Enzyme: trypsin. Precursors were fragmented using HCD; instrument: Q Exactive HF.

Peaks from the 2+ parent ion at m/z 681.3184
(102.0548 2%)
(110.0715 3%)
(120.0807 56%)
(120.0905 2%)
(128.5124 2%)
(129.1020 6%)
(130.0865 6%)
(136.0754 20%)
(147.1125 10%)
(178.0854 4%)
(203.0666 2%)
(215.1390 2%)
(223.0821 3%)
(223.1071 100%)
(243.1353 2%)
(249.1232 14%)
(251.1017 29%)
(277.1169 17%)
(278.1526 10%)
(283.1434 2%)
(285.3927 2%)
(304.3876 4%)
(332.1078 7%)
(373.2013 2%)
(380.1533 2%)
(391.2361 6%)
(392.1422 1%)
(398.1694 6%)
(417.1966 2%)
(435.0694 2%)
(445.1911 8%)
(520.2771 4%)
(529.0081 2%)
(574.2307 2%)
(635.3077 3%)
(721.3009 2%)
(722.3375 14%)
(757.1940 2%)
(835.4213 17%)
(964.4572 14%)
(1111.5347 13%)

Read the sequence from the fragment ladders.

Precursor at m/z 681.3184 and 2+, hence neutral mass 1360.622 Da.

y series (read from the C-terminus; start 19.018, water plus a proton):
y1 147.1125: +128.0947 = K
y2 278.1526: +131.0401 = M
y3 391.2361: +113.0835 = L/I
y4 520.2771: +129.0410 = E
y5 635.3077: +115.0306 = a gap consistent with D
y6 722.3375: +87.0298 = S
y7 835.4213: +113.0838 = L/I
y8 964.4572: +129.0359 = E
y9 1111.5347: +147.0775 = F
What remains between the final y ion and the whole peptide (MH+)? 250.09 = a mass that would fit C + F, or S + Y

Reading from the N-terminal end, the b series starts at a proton (1.007):
b2 251.1017: +250.0944 = a mass that would fit C + F, or S + Y
b3 398.1694: +147.0677 = F

These singly charged ions give only part of the sequence: <250.0944>FELS<115.0306>ELMK. L is written for L/I.

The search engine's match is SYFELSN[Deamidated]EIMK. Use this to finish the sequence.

250.0944 Da is SY, whose residues add up to 250.095.
115.0306 Da is N[Deamidated], whose residues add up to 115.027.
The whole peptide comes to 1360.622 Da, against 1360.622 measured.

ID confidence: confident
Matched peaks: a2+ at 223.11; Imm-F at 120.08; b2+ at 251.10; Imm-Y at 136.08; y7+ at 835.42; internal FE at 277.12; y8+ at 964.46; internal FE-CO at 249.12; y6+ at 722.34; y9+ at 1111.53; y2+ at 278.15; y1+ at 147.11; internal ELSN[Deamidated] at 445.19; internal SN[Deamidated]E at 332.11; y3+ at 391.24; y1-H2O+ at 129.10; b3+ at 398.17; y1-NH3+ at 130.09; y4+ at 520.28; y5+ at 635.31; Imm-E at 102.05; internal SN[Deamidated] at 203.07; internal EL-CO at 215.14; internal EL at 243.14